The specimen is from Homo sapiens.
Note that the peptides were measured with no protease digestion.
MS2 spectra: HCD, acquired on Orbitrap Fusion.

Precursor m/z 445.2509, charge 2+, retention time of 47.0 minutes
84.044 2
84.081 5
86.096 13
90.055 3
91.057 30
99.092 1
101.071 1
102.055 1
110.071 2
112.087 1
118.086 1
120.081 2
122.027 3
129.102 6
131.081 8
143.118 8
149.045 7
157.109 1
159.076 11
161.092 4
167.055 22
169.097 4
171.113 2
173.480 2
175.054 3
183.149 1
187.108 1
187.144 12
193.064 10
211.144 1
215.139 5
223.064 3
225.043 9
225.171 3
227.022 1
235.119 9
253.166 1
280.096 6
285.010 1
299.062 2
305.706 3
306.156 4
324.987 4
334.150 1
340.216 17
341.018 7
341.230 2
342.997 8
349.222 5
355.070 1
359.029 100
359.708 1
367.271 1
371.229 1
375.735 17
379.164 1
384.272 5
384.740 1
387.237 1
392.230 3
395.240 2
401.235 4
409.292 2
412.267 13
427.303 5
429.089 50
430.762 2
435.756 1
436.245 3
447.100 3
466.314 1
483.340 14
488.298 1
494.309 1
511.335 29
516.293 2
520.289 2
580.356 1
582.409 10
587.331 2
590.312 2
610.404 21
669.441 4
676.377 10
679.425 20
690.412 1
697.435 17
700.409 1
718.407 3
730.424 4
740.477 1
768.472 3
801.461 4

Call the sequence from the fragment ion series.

Charge 2+ and m/z 445.2509 put the neutral mass of the precursor at 888.487 Da.

The y series is read from the C-terminus and starts from water plus a proton (19.018):
y1 122.027: +103.009 = C
y2 193.064: +71.037 = A
y3 280.096: +87.032 = S
y4 379.164: +99.068 = V
Remainder from the last y ion to MH+: 510.33 = unidentified residues

b-ion series, N-terminus onward, starting at 1.007 (a proton):
b 341.230: +340.223 = unidentified residues
b 412.267: +71.037 = A
b 511.335: +99.068 = V
b 610.404: +99.069 = V
b 697.435: +87.031 = S
b 768.472: +71.037 = A
MH+ minus water minus the last b ion: 103.01 = C

Together the steps give {340.223}AVVSAC, with each open stretch written as its mass.

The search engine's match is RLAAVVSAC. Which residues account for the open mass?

The gap of 340.223 is RLA, calculated 340.222.
Whole peptide: calculated 888.485 Da, measured 888.487.

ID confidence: 0.99
Peak labels: 86.096: immonium L/I; 112.087: immonium R-NH3; 122.027: y(1); 175.054: y(2)-H2O; 193.064: y(2); 253.166: b(2)-NH3; 280.096: y(3); 305.706: b(6)++; 340.216: b(7)-H2O++; 341.230: b(3); 349.222: b(7)++; 375.735: b(8)-H2O++; 379.164: y(4); 384.272: a(4); 384.740: b(8)++; 395.240: b(4)-NH3; 412.267: b(4); 436.245: p-H2O++; 483.340: a(5); 494.309: b(5)-NH3; 511.335: b(5); 582.409: a(6); 610.404: b(6); 669.441: a(7); 679.425: b(7)-H2O; 697.435: b(7); 740.477: a(8); 768.472: b(8)
Probably co-isolated: TLPHAPLAA [z=2] - 90.055: y(1); 161.092: y(2); 215.139: b(2); 371.229: y(4); 520.289: b(5); 676.377: y(7); 730.424: b(7); 801.461: b(8)